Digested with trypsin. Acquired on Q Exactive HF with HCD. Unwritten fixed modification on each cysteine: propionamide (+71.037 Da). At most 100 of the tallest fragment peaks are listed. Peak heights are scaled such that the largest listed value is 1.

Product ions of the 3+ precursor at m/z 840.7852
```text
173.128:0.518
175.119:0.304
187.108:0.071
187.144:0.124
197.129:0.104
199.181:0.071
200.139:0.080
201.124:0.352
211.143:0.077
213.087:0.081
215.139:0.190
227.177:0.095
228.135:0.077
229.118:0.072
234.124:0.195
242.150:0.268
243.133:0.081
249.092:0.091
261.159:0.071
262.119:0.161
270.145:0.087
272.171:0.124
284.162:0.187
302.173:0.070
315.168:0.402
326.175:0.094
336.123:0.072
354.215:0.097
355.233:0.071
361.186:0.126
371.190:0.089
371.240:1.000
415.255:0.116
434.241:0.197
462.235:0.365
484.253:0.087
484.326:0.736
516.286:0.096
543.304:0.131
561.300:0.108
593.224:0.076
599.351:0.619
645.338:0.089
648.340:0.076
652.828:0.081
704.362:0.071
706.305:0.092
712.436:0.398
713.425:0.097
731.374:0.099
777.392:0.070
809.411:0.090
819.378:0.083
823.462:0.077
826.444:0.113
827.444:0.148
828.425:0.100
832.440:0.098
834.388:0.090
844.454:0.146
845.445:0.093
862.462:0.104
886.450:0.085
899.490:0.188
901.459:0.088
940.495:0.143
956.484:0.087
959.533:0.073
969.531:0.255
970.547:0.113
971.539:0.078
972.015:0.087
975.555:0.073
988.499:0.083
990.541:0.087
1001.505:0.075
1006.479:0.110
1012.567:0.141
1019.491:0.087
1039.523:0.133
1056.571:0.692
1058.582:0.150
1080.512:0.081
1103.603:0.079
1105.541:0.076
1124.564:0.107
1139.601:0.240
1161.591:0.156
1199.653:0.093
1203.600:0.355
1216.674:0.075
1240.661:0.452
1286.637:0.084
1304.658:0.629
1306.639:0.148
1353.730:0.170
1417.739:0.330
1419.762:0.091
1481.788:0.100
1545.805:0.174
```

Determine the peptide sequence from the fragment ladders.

The neutral mass of the precursor (m/z 840.7852, 3+) is 2519.334 Da.

y ions: C-terminus first, starting mass water plus a proton (19.018):
y1 175.119: +156.101 = R
y3 371.240: +196.121 = perhaps P + V (order unknown)
y4 484.326: +113.086 = L/I
y5 599.351: +115.025 = D
y6 712.436: +113.085 = L/I
y8 969.531: +257.095 = perhaps E + Q (order unknown)
y9 1056.571: +87.040 = S
y10 1203.600: +147.029 = M(+15.99)
y11 1304.658: +101.058 = T
y12 1417.739: +113.081 = L/I
y13 1545.805: +128.066 = Q
Intact peptide (MH+) less the final y ion: 974.54 = a gap of unknown composition

b series, reading in from the N-terminus, initial value a proton (1.007):
b2 201.124: +200.117 = perhaps L/I + S, or T + V (order unknown)
b3 315.168: +114.044 = N
b4 462.235: +147.067 = F
b5 561.300: +99.065 = V
b6 648.340: +87.040 = S
b8 862.462: +214.122 = perhaps L/I + T (order unknown)
b9 975.555: +113.093 = L/I
b10 1103.603: +128.048 = Q
b11 1216.674: +113.071 = L/I

Reading, N- to C-terminus: [200.117]NFVS[214.122]LQLTM(ox)S[257.095]LDL[196.121]R (unresolved stretches are given as masses). Read L as L or I.

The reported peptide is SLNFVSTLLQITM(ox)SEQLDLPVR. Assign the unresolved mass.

200.117 Da is SL, whose residues add up to 200.116.
214.122 Da is TL, whose residues add up to 214.132.
257.095 Da is EQ, whose residues add up to 257.101.
196.121 Da is PV, whose residues add up to 196.121.
Total: 2519.331 Da calculated, 2519.334 Da from the precursor.

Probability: 99%
Peak assignments: 175.12: y1; 371.24: y3; 484.33: y4; 599.35: y5; 712.44: y6; 969.53: y8; 1056.57: y9; 1203.60: y10; 1304.66: y11; 652.83: y11++; 1417.74: y12; 1545.81: y13; 201.12: b2; 315.17: b3; 462.24: b4; 561.30: b5; 648.34: b6; 862.46: b8; 975.56: b9; 1103.60: b10; 1216.67: b11; 354.22: y3-NH3; 823.46: y7-NH3; 1039.52: y9-NH3; 1139.60: y10-CH4SO; 1240.66: y11-CH4SO; 1286.64: y11-H2O; 1353.73: y12-CH4SO; 1481.79: y13-CH4SO; 972.02: y17-NH3++; 731.37: b7-H2O; 844.45: b8-H2O; 845.45: b8-NH3; 1199.65: b11-NH3; 173.13: a2; 434.24: a4; 187.11: int. VS; 187.14: int. TL-CO; 197.13: int. PV; 199.18: int. LL-CO; 200.14: int. LN-CO; 211.14: int. LP; 215.14: int. TL; 227.18: int. LL; 228.14: int. LN; 229.12: int. LD; 234.12: int. NF-CO; 242.15: int. LQ; 249.09: int. TM(ox); 262.12: int. NF; 284.16: int. STL-H2O; 302.17: int. STL; 336.12: int. TM(ox)S; 355.23: int. LLQ; 361.19: int. NFV; 371.19: int. EQL; 415.26: int. STLL